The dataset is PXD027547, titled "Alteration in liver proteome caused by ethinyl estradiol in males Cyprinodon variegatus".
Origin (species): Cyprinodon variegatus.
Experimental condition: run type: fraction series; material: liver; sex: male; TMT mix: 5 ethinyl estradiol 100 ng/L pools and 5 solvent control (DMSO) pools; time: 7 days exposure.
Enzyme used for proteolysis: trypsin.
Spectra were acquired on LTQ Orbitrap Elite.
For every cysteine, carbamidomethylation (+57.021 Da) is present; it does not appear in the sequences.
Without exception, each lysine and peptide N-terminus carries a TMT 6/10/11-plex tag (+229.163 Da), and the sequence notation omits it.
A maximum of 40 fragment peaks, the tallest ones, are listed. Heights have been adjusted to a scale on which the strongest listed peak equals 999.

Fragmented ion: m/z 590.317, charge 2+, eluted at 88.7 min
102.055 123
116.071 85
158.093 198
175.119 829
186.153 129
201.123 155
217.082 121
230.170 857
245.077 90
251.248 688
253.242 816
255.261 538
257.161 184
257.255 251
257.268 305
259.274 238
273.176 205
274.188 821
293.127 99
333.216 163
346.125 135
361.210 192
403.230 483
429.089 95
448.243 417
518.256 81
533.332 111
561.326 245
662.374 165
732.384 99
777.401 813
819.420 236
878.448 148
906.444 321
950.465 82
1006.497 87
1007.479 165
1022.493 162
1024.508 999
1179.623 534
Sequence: MSLTDERV
Probability: 0.99
Elemental formula: C46[13C]4H87N12[15N]O17S; Calculated monoisotopic mass: 1178.6168 Da; Share of listed intensity explained: 49%; Bond coverage: 6 of 7; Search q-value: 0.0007; Source protein: Vitellogenin domain-containing protein (A0A3Q2C9I7); Precursor neutral mass: 1178.619 Da; Cleavage: one end was not made by the enzyme; Residues the ladder does not order: R7-V8
Identified fragments: 230.170 (cleaved tag), 274.188 (y2), 777.401 (b5), 1179.623 (precursor), 403.230 (y3), 448.243 (b2), 906.444 (b6), 561.326 (b3), 819.420 (y7), 361.210 (b1), 257.161 (y2-NH3), 662.374 (b4), 333.216 (a1), 878.448 (a6), 346.125 (TDE internal), 102.055 (immonium E), 533.332 (a3), 732.384 (y6), 518.256 (y4)